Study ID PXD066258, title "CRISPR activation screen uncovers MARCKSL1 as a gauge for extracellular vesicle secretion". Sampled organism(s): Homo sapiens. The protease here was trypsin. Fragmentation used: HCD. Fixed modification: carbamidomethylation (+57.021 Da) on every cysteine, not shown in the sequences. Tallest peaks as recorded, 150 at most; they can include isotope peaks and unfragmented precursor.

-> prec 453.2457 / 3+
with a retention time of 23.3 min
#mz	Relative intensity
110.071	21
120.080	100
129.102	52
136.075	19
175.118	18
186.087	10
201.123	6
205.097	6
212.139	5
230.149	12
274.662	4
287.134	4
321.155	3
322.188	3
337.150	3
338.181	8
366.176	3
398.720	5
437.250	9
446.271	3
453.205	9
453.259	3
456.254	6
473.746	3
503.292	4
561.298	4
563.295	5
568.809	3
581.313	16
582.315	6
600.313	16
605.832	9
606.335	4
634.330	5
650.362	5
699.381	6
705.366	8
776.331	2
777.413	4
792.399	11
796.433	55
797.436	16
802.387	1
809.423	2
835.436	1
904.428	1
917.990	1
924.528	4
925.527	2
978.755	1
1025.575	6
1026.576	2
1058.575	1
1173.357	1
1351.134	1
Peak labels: 175.118 = y1 +R, 338.181 = y2 +Y, 437.250 = y3 +V, 600.313 = y4 +Y, 699.381 = y5 +V, 796.433 = y6 +P, 398.720 = y6++, 924.528 = y7 +K, 1025.575 = y8 +T, 605.832 = y10++ +GQ, 205.097 = b2 +FG, 321.155 = y2-NH3, 568.809 = y9-NH3++, 186.087 = int(GQ), 212.139 = int(TK-H2O), 230.149 = int(TK), 287.134 = int(GQT), 120.080 = immonium F, 136.075 = immonium Y, 606.335 = y10++ M+1, 797.436 = y6 M+1, 925.527 = y7 M+1, 1026.576 = y8 M+1
Leading candidate: FGQTKPVYVYR [very strong]
Chemical formula: C65H96N16O16 | Calculated mass: 1356.7190 Da | Precursor mass error: -2.8 ppm | Cleavages seen: 10 of 10 | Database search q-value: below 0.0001 | From protein: Transcriptional regulator ATRX (ATRX, P46100) | Residues: 2154-2164 | Observed mass: 1356.715 Da